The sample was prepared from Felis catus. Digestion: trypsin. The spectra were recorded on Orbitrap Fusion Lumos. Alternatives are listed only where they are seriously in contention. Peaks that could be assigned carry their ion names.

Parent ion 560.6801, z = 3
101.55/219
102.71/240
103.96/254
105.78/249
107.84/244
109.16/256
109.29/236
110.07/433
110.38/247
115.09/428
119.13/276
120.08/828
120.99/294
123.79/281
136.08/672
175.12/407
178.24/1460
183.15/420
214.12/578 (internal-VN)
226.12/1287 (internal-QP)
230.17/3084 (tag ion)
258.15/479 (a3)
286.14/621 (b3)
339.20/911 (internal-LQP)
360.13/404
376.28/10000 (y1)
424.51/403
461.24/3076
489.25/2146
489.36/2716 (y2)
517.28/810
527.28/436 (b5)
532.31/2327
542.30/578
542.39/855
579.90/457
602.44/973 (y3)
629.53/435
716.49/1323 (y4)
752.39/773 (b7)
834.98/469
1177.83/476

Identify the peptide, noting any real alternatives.
1) IGDLQPQIVNLLK[TMT6plex] (99%)